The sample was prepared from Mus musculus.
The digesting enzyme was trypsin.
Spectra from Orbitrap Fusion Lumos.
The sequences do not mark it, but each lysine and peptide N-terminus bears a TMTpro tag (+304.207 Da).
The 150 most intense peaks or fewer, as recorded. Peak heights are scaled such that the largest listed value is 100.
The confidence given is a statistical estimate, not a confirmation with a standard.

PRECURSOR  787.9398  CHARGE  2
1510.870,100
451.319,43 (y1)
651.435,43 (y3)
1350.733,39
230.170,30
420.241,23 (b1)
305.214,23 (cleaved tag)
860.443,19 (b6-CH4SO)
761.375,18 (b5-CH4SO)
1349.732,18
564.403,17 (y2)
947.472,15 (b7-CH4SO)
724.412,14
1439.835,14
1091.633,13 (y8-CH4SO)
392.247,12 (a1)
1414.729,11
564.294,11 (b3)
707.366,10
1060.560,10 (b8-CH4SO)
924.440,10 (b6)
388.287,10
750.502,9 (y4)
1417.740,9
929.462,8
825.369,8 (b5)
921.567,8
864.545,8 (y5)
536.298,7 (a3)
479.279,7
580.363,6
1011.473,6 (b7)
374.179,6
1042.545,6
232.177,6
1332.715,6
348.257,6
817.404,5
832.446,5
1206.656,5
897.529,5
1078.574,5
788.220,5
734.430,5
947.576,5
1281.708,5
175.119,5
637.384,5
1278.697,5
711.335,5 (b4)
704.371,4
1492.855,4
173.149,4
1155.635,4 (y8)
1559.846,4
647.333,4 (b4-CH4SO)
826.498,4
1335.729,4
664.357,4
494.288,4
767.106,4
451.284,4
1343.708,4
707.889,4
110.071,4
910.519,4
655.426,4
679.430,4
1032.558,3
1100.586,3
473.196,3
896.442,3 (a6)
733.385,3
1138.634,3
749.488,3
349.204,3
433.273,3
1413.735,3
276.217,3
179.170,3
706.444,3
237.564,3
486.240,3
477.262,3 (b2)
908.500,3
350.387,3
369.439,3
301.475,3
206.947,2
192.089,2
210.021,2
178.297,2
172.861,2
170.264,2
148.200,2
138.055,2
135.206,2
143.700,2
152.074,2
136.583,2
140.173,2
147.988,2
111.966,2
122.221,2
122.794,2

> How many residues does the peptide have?
9 residues in total.

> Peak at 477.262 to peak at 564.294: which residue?
Measured gap 87.032 versus residue mass 87.032: a match to serine (S).

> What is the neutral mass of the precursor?
The calculation (m/z − 1.00728) × 2 returns 1573.865 Da.

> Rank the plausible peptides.
DGSM[Oxidation]NVSLK [firm, 99%]

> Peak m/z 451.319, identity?
The ion at m/z 451.319 is y1, corresponding to the last residue (K), charge 1+.

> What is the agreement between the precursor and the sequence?
The calculated value is m/z 787.9388, and the resulting error is +1.2 ppm.

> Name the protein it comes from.
Intermembrane lipid transfer protein VPS13C (Vps13c, Q8BX70), residues 1981 to 1989.